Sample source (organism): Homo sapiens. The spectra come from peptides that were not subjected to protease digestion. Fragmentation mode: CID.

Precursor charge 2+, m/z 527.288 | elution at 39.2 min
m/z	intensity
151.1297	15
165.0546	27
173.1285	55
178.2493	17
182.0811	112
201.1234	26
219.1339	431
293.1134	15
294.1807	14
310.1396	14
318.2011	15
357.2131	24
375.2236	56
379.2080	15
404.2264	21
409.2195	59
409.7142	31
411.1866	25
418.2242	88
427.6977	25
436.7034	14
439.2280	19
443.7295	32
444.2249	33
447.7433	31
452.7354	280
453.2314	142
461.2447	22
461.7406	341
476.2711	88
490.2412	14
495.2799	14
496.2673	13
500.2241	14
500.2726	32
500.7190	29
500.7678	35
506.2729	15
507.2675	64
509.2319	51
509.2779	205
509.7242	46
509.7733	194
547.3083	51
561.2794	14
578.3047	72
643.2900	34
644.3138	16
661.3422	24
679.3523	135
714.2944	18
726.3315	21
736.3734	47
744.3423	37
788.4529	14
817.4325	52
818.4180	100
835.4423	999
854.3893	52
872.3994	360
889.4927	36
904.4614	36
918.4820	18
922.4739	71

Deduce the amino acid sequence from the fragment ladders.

Precursor at m/z 527.288 and 2+, hence neutral mass 1052.561 Da.

Beginning at water plus a proton (19.018), read the y ions from the C-terminus:
y2 219.1339: +200.1161 = tentatively L/I + S, or T + V, order unknown
y3 318.2011: +99.0672 = V
y4 375.2236: +57.0225 = G
y5 476.2711: +101.0475 = T
y6 547.3083: +71.0372 = A
y8 788.4529: +241.1446 = tentatively L/I + Q, order unknown
Remaining mass between the last y ion and MH+: 265.12 = tentatively H + Q, order unknown

b ions, from the N-terminus, starting at a proton (1.007):
b ion 379.2080: +378.2007 = an unresolved gap
b ion 507.2675: +128.0595 = Q
b ion 578.3047: +71.0372 = A
b ion 679.3523: +101.0476 = T
b ion 736.3734: +57.0211 = G
b ion 835.4423: +99.0689 = V
b ion 922.4739: +87.0316 = S
From the end of the b ladder to the whole peptide (MH+, less water): 113.08 = L/I

Joining the ladders at b 379.2080 and y 788.4529: 113.08 = L/I

Result: <gap 265.12>LQATGVSL, incomplete where a mass is shown. L = Leu or Ile.

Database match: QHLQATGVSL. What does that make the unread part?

- QH: calculated 265.117, observed 265.12
The peptide's calculated mass is 1052.561 Da.

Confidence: firm, 99%
Fragment annotation: y(2)-H2O 201.1234; y(2) 219.1339; y(3) 318.2011; y(4)-H2O 357.2131; y(4) 375.2236; b(3) 379.2080; b(8)-H2O^2 409.2195; b(8)-NH3^2 409.7142; b(8)^2 418.2242; b(9)-H2O^2 452.7354; b(9)-NH3^2 453.2314; b(9)^2 461.7406; y(5) 476.2711; b(4)-NH3 490.2412; b(4) 507.2675; y(6) 547.3083; b(5)-NH3 561.2794; b(5) 578.3047; b(6)-H2O 661.3422; b(6) 679.3523; b(7) 736.3734; y(8) 788.4529; b(8)-H2O 817.4325; b(8)-NH3 818.4180; b(8) 835.4423; b(9)-H2O 904.4614; b(9) 922.4739
Looks chimeric with: EPLSSETQY, charge 2, m/z 527.24; its peaks: y(1) 182.0811; y(2) 310.1396; y(3) 411.1866; b(6) 643.2900; y(6) 714.2944; b(7) 744.3423; b(8) 872.3994